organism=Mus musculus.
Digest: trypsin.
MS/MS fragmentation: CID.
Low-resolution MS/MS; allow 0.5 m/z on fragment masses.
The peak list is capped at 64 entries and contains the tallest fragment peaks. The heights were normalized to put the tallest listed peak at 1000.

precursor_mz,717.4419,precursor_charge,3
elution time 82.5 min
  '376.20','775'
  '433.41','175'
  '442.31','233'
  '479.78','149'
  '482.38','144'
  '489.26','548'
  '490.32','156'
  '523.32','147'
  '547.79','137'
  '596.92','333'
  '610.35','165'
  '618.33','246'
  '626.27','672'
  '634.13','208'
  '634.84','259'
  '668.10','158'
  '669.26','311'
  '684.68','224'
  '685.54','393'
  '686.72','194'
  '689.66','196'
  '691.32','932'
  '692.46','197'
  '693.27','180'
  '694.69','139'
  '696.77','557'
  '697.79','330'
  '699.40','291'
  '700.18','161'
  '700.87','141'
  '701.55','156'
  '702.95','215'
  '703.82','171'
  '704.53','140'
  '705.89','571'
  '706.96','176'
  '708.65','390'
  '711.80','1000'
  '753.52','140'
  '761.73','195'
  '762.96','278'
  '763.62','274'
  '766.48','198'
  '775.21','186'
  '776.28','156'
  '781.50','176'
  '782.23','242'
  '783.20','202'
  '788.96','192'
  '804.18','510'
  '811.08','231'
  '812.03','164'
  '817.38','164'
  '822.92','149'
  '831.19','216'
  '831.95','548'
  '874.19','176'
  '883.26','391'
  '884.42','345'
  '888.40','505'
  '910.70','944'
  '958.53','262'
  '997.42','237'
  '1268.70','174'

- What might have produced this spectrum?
  (tmt)-TPAGLITPIVFNAHIK(tmt)
Confidence: confident, 99%

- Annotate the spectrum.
  376.20 -> y1, 479.78 -> y6(2+), 489.26 -> y2, 490.32 -> y2 M+1, 596.92 -> b10(2+), 626.27 -> y3, 634.13 -> y9(2+), 669.26 -> b5, 684.68 -> y10(2+), 762.96 -> b13(2+), 782.23 -> b6, 831.95 -> b14(2+), 883.26 -> b7, 888.40 -> b15(2+), 910.70 -> y15(2+), 958.53 -> y6

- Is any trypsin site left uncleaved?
  There are none.